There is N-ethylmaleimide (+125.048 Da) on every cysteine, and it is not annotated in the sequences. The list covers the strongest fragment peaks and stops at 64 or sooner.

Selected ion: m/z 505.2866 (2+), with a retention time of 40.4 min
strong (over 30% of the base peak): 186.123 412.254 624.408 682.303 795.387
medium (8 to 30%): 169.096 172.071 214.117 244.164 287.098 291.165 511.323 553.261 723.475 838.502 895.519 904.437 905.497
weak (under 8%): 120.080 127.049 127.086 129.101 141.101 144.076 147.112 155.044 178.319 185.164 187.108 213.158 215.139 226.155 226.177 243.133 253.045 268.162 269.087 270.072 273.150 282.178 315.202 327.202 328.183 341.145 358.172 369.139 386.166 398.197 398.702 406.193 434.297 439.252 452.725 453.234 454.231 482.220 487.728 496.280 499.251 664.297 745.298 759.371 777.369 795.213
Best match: NGDVLVPAPK, 99%
Formula: C45H76N12O14 | Precursor error: -1.7 ppm | Share of listed intensity explained: 41% | Bond coverage: 9 of 9 | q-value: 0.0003 | Protein match: 2'-phosphotransferase (FGENESH: predicted gene_2.203, A0A0K3C8H9) | Position in protein: 235-244 | Species: Rhodotorula toruloides | Observed mass: 1008.559 Da | Order taken from the database: none
What each peak is: 129.101 y1-H2O, 144.076 a2, 147.112 y1, 155.044 b2-NH3, 172.071 b2, 226.155 y2-H2O, 244.164 y2, 268.162 VPA internal, 269.087 b3-H2O, 270.072 b3-NH3, 287.098 b3, 315.202 y3, 328.183 DVL internal, 358.172 a4, 369.139 b4-NH3, 386.166 b4, 412.254 y4, 482.220 b5-NH3, 496.280 p-H2O^2, 499.251 b5, 511.323 y5, 624.408 y6, 723.475 y7, 838.502 y8, 895.519 y9
Probable co-eluting peptide: NVIEFDGSK (2+), giving 214.117 b2, 291.165 y3, 327.202 b3, 406.193 y4, 553.261 y5, 682.303 y6, 795.387 y7

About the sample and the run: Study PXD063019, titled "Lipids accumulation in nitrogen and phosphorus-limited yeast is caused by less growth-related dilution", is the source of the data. The study covers Yarrowia lipolytica and Rhodotorula toruloides. The sample: strain: IFO0880; material: cells; method: label-free data-dependent acquisition, Orbitrap Fusion Lumos. Digestion of the proteins employed trypsin. The data were collected using HCD fragmentation.